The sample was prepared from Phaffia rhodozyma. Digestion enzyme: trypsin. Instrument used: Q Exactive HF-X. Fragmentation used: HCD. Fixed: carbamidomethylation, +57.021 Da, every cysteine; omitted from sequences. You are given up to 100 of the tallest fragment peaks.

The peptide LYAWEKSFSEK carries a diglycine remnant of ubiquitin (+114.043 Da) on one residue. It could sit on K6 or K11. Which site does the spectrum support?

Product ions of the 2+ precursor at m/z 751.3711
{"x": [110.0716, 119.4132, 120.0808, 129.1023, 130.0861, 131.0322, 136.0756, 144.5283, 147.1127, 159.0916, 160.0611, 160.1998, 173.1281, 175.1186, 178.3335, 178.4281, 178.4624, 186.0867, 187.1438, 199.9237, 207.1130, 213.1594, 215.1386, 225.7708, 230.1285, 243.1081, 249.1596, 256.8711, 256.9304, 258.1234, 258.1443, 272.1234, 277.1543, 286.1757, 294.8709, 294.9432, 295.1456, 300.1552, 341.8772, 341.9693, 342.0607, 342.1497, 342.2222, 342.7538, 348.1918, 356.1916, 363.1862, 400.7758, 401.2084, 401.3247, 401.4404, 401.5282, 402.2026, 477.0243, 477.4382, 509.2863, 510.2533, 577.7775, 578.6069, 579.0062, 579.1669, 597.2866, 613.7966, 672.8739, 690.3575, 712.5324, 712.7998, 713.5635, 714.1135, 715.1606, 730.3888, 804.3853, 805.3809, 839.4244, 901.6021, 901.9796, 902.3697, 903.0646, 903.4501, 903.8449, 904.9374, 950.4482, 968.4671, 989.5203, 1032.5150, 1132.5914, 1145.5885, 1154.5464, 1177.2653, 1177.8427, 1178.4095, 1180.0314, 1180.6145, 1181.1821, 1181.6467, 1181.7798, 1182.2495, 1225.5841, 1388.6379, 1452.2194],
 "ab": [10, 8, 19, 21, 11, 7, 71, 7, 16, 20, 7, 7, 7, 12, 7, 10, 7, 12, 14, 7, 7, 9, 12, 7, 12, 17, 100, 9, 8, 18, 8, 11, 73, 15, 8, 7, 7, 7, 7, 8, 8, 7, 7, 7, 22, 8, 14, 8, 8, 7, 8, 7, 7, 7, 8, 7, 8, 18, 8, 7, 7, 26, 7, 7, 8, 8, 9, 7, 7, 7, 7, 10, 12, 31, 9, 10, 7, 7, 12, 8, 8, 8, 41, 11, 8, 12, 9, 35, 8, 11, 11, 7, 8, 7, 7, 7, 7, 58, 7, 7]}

Position of the modification: K6. Written out: LYAWEK(gg)SFSEK. The modification must be on K6, not on K11, to fit y1 at 147.1127, y3 at 363.1862 and y5 at 597.2866.

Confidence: near certain
Labelled peaks:
imm(F)	120.0808
y1-H2O	129.1023
y1-NH3	130.0861
imm(Y)	136.0756
y1	147.1127
imm(W)	159.0916
int(AW-CO)	230.1285
a2	249.1596
int(AW)	258.1234
y2-H2O	258.1443
b2	277.1543
b3	348.1918
y3	363.1862
y4	510.2533
y8++	577.7775
y5	597.2866
b9++	613.7966
y6	839.4244
y7-H2O	950.4482
y7	968.4671
y8	1154.5464
y9	1225.5841
y10	1388.6379